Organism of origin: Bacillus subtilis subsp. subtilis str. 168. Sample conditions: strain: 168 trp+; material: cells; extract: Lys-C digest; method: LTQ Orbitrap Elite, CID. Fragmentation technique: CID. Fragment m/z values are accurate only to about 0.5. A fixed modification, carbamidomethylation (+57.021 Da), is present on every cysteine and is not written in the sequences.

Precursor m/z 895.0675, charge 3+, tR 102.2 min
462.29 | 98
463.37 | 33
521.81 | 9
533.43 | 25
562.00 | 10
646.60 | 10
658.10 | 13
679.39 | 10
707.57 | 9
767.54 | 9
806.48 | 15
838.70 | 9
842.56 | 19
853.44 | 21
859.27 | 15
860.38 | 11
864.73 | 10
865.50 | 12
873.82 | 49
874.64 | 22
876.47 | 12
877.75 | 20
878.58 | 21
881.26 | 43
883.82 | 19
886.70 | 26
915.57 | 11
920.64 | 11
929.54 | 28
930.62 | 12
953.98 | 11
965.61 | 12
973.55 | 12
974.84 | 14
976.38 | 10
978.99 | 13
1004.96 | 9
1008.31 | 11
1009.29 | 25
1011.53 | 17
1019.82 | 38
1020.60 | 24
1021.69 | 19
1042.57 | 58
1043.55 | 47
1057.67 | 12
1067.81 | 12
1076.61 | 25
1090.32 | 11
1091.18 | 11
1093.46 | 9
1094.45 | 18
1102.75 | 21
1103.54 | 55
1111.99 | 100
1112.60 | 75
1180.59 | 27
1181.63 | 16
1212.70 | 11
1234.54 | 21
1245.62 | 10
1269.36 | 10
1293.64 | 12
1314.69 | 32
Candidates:
1) (carb)-YDAANHDVISNASCTTNCLAPFAK, 80%
Fragment matches: y4 462.29, y5 533.43, y6 646.60, y7 806.48, y8 920.64, y10++ 562.00, b8 929.54, b9 1042.57, b9++ 521.81, b12 1314.69, b12++ 658.10, b18++ 1019.82, b23++ 1269.36, b10-NH3 1112.60, y4 iso1 463.37, b8 iso1 930.62, b9 iso1 1043.55